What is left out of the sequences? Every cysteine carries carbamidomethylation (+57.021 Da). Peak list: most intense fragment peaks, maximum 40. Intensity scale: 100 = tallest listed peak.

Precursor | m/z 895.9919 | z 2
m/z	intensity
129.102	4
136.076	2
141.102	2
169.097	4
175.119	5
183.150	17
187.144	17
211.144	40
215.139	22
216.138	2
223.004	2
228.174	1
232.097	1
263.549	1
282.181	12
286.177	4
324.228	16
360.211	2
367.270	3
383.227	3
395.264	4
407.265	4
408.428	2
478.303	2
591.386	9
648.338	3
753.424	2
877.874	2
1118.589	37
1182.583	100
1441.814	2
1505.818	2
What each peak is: 1182.583 is y10 | 211.144 is internal PL | 1118.589 is y10-CH4SO | 215.139 is b2 | 187.144 is a2 | 183.150 is internal PL-CO | 324.228 is internal PLL | 282.181 is internal IAP | 591.386 is b6-H2O | 175.119 is y1 | 395.264 is internal IAPL | 169.097 is internal AP | 286.177 is b3 | 383.227 is b4 | 648.338 is y11++ | 478.303 is b5-H2O | 136.076 is imm. Y | 1441.814 is y13-CH4SO | 141.102 is internal AP-CO
Candidates:
1) TIAPLLPYADSLM(ox)LTR [probable, 90%]
Formula: C81H135N19O24S
Theoretical neutral mass: 1789.9648 Da
Bonds covered: 6 of 15
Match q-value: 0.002
Source protein: Putative aldolase LsrF (lsrF, A0A060HEH8)
Residues: 43-58
Protein's organism: Nitrososphaera viennensis
Observed mass: 1789.969 Da

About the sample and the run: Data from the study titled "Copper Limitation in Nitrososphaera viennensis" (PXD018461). The sample was obtained from Nitrososphaera viennensis EN76. Conditions of this sample: strain: EN76; material: cells; treatment: copper limitation (TETA chelator); time: 13 days; extract: TRIzol protein extract. Protease: trypsin. MS used: Q Exactive Plus. Fragments with a clear isotope pattern were recalculated as singly charged ions.